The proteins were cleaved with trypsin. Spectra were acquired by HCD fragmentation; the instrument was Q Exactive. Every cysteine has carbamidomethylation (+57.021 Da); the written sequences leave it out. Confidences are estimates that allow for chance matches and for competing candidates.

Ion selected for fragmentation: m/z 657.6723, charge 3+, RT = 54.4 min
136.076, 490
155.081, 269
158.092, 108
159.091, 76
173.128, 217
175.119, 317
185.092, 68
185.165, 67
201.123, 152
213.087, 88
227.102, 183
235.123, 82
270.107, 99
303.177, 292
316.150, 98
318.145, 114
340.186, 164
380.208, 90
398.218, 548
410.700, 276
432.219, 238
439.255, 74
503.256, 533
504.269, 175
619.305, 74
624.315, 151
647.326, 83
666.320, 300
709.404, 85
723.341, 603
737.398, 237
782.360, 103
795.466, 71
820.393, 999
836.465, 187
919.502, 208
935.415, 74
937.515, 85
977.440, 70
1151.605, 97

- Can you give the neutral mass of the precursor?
  From (m/z − 1.00728) × 3 we get 1969.995 Da.

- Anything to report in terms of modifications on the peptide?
  None to report.

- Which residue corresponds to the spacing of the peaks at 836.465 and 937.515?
  That is a gap of 101.050, so it matches threonine (T) (residue mass 101.048).

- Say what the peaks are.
  136.08 imm Y
155.08 internal PG
158.09 y1-17
173.13 internal VT-28
175.12 y1
185.09 internal DP-28
201.12 internal VT
213.09 internal DP
227.10 internal PE
270.11 internal DPG
303.18 y3
316.15 internal TVD
318.15 internal PGY
340.19 internal PEI
380.21 b3-18
398.22 b3
410.70 y8^2
432.22 y4
439.26 internal PEIV
503.26 y5
624.32 b5
666.32 y6
709.40 a6
723.34 y7
737.40 b6
820.39 y8
836.47 b7
919.50 b8-18
935.42 y9
937.52 b8
1151.61 b10

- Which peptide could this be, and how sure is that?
  1. FLHPEIVTVDPGYAEAGR (0.99)